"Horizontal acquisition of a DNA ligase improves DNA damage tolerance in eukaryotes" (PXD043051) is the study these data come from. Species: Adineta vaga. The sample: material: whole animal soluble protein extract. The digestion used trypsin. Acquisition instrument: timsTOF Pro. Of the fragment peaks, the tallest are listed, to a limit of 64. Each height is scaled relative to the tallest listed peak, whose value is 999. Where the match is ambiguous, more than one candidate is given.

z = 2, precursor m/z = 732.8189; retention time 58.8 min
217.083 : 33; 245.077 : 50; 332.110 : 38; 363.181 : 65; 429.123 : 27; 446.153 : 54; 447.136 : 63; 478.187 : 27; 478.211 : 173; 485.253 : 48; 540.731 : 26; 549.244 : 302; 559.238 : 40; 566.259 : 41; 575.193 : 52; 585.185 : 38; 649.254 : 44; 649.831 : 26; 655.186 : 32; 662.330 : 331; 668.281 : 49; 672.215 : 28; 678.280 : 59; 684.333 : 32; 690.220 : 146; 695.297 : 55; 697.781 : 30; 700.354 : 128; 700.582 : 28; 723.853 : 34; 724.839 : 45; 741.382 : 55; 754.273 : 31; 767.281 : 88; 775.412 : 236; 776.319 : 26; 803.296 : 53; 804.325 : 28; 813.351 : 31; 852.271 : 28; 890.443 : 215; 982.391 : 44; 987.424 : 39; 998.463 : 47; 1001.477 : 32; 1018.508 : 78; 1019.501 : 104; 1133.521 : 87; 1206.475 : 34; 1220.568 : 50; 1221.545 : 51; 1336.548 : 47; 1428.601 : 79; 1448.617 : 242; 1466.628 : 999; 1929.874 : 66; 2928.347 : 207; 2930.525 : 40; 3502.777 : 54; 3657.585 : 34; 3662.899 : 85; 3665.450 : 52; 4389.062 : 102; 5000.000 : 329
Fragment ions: 217.083 a2; 245.077 b2; 332.110 b3; 363.181 y3; 429.123 b4-H2O; 446.153 internal-SDQD; 447.136 b4; 478.211 y4; 549.244 y5; 575.193 b5; 662.330 y6; 672.215 b6-H2O; 690.220 b6; 775.412 y7; 803.296 b7; 890.443 y8; 987.424 b9; 1001.477 y9-NH3; 1018.508 y9; 1133.521 y10; 1220.568 y11
Candidate: DESDQDLLADMGR (confidence 0.99)
Chemical formula: C57H93N17O26S
Explained intensity: 37%
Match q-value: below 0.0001
Measured neutral mass: 1463.623 Da